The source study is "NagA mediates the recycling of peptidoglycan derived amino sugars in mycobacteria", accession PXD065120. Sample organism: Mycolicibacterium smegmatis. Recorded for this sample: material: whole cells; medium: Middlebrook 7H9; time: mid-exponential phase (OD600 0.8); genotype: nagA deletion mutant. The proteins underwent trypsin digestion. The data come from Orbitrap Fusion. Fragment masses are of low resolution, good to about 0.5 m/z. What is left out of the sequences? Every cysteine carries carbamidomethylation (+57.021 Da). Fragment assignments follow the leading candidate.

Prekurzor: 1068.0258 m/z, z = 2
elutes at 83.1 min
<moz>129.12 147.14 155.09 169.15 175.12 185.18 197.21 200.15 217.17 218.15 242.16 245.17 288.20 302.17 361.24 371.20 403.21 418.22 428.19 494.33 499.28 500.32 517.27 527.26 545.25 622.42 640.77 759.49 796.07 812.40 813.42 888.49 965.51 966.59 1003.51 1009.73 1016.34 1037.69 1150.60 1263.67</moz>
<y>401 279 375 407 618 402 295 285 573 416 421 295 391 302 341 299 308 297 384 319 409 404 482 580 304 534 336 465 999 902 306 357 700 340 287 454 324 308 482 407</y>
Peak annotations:
ion	m/z
y1 +K	147.14
y4 +YLA	494.33
y6 +GA	622.42
y7 +H	759.49
y8 +E	888.49
y9 +D	1003.51
y10 +F	1150.60
y11 +L	1263.67
y14++ +PTE	796.07
b6	545.25
y2-H2O	200.15
y7-H2O++	371.20
b6-H2O	527.26
a2	129.12
a6	517.27
ID: VGSGPFPTELFDEHGAYLAK
Reliability: high, 99%
Mods: none
Elemental formula: C99H143N23O30
Cleavages seen: 9 of 19
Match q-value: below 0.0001
Protein: Adenylosuccinate synthetase (purA, A0QQH7)
Position in protein: 273-292
Species: Mycolicibacterium smegmatis
Measured neutral mass: 2134.037 Da